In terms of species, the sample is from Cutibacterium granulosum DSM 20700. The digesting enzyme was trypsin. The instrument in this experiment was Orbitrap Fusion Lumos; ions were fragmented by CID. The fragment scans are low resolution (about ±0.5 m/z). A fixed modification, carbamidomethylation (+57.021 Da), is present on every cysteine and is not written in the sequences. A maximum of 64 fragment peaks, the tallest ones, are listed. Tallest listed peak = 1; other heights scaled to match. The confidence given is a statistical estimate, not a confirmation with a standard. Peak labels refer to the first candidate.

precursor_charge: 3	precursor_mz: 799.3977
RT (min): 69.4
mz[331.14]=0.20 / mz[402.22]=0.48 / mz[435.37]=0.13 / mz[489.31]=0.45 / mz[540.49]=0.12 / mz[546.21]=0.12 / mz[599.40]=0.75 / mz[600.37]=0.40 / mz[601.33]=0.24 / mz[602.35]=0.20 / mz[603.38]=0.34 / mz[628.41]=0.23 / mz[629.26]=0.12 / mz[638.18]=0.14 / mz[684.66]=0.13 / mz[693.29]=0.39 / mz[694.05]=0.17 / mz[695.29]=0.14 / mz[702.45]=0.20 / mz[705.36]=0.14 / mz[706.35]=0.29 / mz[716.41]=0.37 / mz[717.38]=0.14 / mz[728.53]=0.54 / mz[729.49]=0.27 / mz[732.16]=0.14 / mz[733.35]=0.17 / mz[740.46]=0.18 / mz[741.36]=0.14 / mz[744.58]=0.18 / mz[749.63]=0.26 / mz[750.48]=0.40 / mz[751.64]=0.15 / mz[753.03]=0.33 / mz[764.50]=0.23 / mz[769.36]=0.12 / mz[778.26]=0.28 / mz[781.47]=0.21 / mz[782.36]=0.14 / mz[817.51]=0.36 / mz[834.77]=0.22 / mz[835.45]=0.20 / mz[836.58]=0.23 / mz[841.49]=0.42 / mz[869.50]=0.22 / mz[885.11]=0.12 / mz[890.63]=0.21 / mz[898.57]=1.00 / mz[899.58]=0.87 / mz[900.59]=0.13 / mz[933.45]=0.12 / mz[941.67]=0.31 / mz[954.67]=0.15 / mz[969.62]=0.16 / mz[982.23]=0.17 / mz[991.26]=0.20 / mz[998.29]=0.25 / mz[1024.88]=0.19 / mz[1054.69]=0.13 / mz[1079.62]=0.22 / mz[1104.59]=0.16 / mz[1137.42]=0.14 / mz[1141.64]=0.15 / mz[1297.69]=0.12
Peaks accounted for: 331.14 is y3 +VGR, 402.22 is y4 +A, 489.31 is y5 +S, 716.41 is y8 +GGL, 817.51 is y9 +T, 728.53 is y15^2+, 836.58 is y17^2+ +ES, 885.11 is y18^2+ +P, 941.67 is b8, 1054.69 is b9 +L, 1141.64 is b10 +S, 869.50 is b16^2+, 954.67 is b18^2+ +GL, 998.29 is b19^2+ +S, 781.47 is b14-H2O^2+, 628.41 is b5 or y13^2+, 717.38 is y8 iso1
Best hit: YLSTYPESLSAGYFTGGLSAVGR
Probability: 99%
Not ruled out: none
Mods: none
Elemental formula: C109H162N26O35
Mass error: +0.7 ppm
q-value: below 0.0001
Observed mass: 2395.171 Da
Residues whose order the peaks leave open: Y1-Y5, E7-S8, A11-F14, G17-L18, V21-R23